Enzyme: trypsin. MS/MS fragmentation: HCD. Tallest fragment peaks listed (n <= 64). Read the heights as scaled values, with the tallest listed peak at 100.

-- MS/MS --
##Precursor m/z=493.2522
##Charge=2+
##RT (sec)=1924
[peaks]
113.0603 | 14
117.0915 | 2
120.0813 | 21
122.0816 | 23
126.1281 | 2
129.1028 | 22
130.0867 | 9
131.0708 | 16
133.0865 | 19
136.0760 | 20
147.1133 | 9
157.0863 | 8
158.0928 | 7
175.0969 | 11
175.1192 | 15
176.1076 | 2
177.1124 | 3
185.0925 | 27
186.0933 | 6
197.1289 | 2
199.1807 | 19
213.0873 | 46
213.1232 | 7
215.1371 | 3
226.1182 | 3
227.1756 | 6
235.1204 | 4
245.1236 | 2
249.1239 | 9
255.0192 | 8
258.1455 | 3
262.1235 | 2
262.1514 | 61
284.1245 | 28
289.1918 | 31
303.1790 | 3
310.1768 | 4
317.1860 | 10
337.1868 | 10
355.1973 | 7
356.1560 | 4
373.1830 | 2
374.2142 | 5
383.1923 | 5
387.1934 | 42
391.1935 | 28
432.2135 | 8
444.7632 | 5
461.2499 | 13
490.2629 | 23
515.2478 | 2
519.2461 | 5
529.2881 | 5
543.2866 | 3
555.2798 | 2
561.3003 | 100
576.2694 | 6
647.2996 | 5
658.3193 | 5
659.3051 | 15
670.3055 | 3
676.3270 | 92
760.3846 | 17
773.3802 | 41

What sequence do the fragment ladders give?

The precursor's neutral mass is 984.490 Da, given m/z 493.2522 and charge 2+.

Take water plus a proton (19.018) as the start and read the y series from the C-terminus:
y1 175.1192: +156.1014 = R
y2 262.1514: +87.0322 = S
y3 391.1935: +129.0421 = E
y4 490.2629: +99.0694 = V
y5 561.3003: +71.0374 = A
y6 676.3270: +115.0267 = D
y7 773.3802: +97.0532 = P
The gap from the last y ion to the whole peptide (MH+) is 212.12, which corresponds to an unassigned stretch

Reading the b ions from the N-terminus, with a proton (1.007) as the start:
b? 213.1232: +212.1159 = an unassigned stretch
b? 310.1768: +97.0536 = P

Reading, N- to C-terminus: [212.1159]PDAVESR (unresolved stretches are given as masses).

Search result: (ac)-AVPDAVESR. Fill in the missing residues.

(ac)-AV accounts for the 212.1159 gap (calc. 212.116).
The whole peptide comes to 984.488 Da, against 984.490 measured.

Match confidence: very high
Peak assignments: [(158.09, "y1-NH3"), (175.12, "y1"), (185.09, "int PD-CO"), (197.13, "int VP"), (213.09, "int PD"), (213.12, "b2"), (245.12, "y2-NH3"), (262.15, "y2"), (284.12, "int PDA"), (310.18, "b3"), (373.18, "y3-H2O"), (383.19, "int VPDA"), (387.19, "y7^2"), (391.19, "y3"), (490.26, "y4"), (543.29, "y5-H2O"), (561.30, "y5"), (658.32, "y6-H2O"), (659.31, "y6-NH3"), (676.33, "y6"), (773.38, "y7")]